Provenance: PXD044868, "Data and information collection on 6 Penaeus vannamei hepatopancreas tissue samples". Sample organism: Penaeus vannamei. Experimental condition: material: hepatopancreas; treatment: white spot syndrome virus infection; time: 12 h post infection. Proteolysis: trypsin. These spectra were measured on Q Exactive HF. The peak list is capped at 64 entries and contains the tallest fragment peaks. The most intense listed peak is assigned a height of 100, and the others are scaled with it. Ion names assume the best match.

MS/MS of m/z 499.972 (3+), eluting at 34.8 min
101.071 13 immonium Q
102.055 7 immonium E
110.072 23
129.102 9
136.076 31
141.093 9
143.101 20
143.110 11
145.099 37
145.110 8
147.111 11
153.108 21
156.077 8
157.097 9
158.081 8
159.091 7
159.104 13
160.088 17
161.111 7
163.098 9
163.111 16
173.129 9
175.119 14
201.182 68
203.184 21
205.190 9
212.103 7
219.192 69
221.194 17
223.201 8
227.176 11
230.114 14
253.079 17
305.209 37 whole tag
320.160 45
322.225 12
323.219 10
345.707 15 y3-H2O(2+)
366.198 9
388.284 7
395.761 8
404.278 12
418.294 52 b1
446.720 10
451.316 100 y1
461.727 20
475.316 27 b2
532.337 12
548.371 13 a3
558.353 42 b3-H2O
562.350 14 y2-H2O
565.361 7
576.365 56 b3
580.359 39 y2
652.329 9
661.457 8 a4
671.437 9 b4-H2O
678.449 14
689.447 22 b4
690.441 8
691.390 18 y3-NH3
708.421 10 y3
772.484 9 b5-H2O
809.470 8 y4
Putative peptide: [iTRAQ8plex]-LGTLTQEK[iTRAQ8plex] 99%
Calculated monoisotopic mass: 1496.9024 Da | Bond coverage: 7 of 7 | Source protein: Spectrin alpha chain (C7M84_018870, A0A3R7LUE4)